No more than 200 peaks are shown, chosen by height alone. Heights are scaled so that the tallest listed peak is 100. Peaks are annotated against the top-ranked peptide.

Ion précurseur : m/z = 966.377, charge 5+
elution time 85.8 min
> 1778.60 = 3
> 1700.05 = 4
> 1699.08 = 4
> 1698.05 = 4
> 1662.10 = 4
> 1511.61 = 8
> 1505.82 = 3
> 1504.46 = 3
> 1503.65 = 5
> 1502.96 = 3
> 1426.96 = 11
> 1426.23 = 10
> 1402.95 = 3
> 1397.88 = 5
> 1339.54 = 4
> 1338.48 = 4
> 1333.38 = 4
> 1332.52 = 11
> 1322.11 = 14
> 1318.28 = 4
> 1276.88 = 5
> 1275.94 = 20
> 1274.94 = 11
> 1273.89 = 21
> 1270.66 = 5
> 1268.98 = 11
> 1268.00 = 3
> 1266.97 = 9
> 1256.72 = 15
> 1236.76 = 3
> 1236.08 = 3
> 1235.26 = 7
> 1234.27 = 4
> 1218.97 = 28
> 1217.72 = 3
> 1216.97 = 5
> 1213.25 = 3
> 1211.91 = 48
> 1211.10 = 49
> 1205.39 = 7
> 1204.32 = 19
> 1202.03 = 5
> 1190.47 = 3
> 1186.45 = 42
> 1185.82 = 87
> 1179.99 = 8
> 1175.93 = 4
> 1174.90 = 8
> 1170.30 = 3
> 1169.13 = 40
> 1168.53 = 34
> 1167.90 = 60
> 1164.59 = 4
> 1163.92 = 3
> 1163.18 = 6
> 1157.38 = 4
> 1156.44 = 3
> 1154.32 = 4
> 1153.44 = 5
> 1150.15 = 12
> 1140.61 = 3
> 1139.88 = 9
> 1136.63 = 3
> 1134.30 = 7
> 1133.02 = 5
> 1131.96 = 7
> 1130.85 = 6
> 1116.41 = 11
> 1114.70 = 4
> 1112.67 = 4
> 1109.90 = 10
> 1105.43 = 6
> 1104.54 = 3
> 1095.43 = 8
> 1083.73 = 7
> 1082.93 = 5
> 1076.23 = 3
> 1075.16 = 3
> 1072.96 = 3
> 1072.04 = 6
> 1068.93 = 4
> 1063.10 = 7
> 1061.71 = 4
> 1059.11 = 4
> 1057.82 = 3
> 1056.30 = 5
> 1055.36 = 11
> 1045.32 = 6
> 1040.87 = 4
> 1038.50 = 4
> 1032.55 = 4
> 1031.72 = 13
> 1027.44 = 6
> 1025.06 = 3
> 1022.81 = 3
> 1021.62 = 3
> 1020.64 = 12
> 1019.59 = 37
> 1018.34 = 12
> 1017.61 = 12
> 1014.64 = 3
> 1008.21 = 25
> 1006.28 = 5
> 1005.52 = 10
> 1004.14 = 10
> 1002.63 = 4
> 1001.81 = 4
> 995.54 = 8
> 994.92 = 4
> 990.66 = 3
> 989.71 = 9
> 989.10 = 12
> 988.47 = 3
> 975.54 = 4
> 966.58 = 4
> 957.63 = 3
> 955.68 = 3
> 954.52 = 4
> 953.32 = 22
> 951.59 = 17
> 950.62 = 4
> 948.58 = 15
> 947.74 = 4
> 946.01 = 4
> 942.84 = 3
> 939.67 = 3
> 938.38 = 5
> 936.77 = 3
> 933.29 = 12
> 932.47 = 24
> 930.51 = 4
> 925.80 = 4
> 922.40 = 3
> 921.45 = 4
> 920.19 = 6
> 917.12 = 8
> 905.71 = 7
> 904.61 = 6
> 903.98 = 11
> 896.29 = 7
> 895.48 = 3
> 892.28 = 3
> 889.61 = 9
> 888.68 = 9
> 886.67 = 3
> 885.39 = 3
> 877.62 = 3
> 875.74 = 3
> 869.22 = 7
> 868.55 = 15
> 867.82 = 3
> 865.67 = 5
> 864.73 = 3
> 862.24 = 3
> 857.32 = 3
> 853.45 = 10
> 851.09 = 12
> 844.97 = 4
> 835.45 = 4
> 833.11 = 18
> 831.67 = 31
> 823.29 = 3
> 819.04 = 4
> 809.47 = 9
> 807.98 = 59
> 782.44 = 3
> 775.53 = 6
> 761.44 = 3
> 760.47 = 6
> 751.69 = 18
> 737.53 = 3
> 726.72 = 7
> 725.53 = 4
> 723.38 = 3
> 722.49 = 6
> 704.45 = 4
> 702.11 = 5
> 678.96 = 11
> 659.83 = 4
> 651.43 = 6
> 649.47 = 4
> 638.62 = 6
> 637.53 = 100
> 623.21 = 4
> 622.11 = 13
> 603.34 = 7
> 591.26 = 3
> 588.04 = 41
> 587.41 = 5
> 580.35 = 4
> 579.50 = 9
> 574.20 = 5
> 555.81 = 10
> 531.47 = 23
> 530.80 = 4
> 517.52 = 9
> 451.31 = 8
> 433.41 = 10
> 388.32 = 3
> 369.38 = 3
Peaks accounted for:
451.31 y1 +K(tmtpro)
651.43 y3 +AE
722.49 y4 +A
809.47 y5 +S
1019.59 y7 +PL
1662.10 y10 +PLK(tmtpro)
831.67 y10²⁺
1275.94 y15²⁺
851.09 y15³⁺
1332.52 y16²⁺ +L
888.68 y16³⁺
1426.23 y18²⁺ +GM
951.59 y18³⁺
1008.21 y20³⁺ +GL
1031.72 y21³⁺ +A
1055.36 y22³⁺ +A
1109.90 y23³⁺ +Y
1185.82 y25³⁺ +PM
1218.97 y26³⁺ +V
1322.11 y29³⁺ +PVI
737.53 b1 +(tmtpro)-K(tmtpro)
865.67 b2 +Q
1061.71 b4 +PV
531.47 b4²⁺
1174.90 b5 +I
588.04 b5²⁺
1273.89 b6 +V
637.53 b6²⁺
751.69 b8²⁺ +PM
833.11 b9²⁺ +Y
868.55 b10²⁺ +A
903.98 b11²⁺ +A
1017.61 b14²⁺ +GLG
1139.88 b16²⁺ +ML
1204.32 b17²⁺ +E
1266.97 y15-H2O²⁺
433.41 b2²⁺ or y1-H2O
932.47 y17³⁺ or b12²⁺
989.10 b13²⁺ or y19³⁺
1256.72 y27³⁺ or b6-NH3
723.38 y4+i
1020.64 y7+i
1175.93 b5+i
1274.94 b6+i
Top hit: (tmtpro)-K(tmtpro)QPVIVPMYAAGLGMLEPTK(tmtpro)EPLK(tmtpro)PLSAAEK(tmtpro) - 0.99
Elemental formula: C191[13C]35H377N41[15N]10O57S2; Theoretical neutral mass: 4826.8489 Da; Explained intensity: 41%; Cleavages seen: 20 of 30; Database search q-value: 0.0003; Order not fixed by the main ion series: P3-V4, P7-M8, G12-L13, P18-E21, P22-K24, P25-L26, A29-E30

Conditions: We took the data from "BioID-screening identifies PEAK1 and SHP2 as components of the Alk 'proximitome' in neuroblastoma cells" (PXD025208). organism=Homo sapiens. Proteolytic enzyme: trypsin. Run on Orbitrap Fusion Lumos, fragmented with CID. Fragments were measured at unit resolution, so match them within 0.5 m/z.